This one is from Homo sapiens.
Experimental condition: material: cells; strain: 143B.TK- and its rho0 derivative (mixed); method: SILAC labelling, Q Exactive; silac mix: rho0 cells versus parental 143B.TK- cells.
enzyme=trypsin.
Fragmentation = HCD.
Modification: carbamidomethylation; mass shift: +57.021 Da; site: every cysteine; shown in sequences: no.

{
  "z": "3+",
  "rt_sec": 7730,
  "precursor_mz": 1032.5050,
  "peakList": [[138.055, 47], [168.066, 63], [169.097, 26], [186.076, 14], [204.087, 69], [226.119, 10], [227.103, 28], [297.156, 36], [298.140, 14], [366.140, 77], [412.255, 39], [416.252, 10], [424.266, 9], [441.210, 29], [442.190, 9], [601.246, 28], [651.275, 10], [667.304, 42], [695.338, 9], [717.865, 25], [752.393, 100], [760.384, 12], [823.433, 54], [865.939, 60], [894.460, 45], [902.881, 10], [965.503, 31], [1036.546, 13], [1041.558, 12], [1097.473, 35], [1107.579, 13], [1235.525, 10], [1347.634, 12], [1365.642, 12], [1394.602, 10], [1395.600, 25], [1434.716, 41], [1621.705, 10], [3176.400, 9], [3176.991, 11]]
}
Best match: SEAGEATTTTTTTLPQAPTEAAAAAPQDPAPK, probability 90%
Molecular formula: C130H211N35O52
Intensity explained: 43%
Backbone bonds with an ion: 9 of 31
Protein's organism: Homo sapiens
Neutral mass: 3094.493 Da
Assignments: 297.16 is internal-PQA, 412.26 is y4, 717.87 is y15²⁺, 752.39 is y7, 823.43 is y8, 865.94 is y18²⁺, 894.46 is y9, 965.50 is y10, 1036.55 is y11, 1107.58 is y12, 1347.63 is b14-H2O, 1365.64 is b14, 1434.72 is y15